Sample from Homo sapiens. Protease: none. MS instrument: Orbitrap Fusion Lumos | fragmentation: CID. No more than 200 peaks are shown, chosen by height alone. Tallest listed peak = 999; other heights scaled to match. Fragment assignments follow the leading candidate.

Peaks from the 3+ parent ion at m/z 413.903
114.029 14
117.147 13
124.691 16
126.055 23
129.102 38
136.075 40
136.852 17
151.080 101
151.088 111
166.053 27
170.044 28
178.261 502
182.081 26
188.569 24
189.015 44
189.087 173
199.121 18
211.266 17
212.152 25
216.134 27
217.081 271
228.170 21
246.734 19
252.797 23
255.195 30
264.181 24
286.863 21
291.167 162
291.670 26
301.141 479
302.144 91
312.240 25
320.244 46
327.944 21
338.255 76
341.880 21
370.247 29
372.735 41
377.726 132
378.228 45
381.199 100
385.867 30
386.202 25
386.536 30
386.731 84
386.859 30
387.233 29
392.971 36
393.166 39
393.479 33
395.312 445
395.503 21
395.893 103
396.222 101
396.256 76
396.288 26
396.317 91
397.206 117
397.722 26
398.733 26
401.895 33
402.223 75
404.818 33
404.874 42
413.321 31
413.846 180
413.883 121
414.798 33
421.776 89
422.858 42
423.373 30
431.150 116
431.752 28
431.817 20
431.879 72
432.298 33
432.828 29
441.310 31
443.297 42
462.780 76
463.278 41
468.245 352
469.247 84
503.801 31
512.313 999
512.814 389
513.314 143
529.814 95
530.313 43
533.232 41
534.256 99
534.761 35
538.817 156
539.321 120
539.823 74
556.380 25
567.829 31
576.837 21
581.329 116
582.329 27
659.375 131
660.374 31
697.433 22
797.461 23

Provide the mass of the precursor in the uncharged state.
By the relation M = (m/z − 1.00728) × 3, M is 1238.687 Da.

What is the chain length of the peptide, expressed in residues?
A total of 11 residues.

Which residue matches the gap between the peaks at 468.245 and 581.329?
Between the peaks lies a gap of 113.084, matching leucine or isoleucine (L/I), for which the residue mass is 113.084.

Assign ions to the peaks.
y(1) +Y at 182.08 | y(3) +SK at 397.21 | y(4) +A at 468.25 | y(5) +I at 581.33 | y(5)++ at 291.17 | y(7)++ +SK at 398.73 | y(8)++ +K at 462.78 | y(9)++ +V at 512.31 | y(9)+++ at 341.88 | y(10)++ +E at 576.84 | b(2) +SE at 217.08 | b(6) at 659.38 | b(7)++ +I at 386.73 | b(10)++ +ASK at 529.81 | y(9)-NH3++ at 503.80 | y(10)-H2O++ at 567.83 | b(7)-H2O++ at 377.73 | a(2) at 189.09 | internal KS at 216.13 | internal VK at 228.17 | internal VKSK at 443.30 | immonium Y at 136.08 | y(5)++ M+1 at 291.67 | b(7)-H2O++ M+1 at 378.23 | b(7)++ M+1 at 387.23 | y(8)++ M+1 at 463.28 | y(4) M+1 at 469.25 | y(9)++ M+1 at 512.81 | y(9)++ M+2 at 513.31 | b(10)++ M+1 at 530.31 | y(5) M+1 at 582.33 | b(6) M+1 at 660.37

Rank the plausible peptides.
SEVKSKIASKY
Probability: 0.99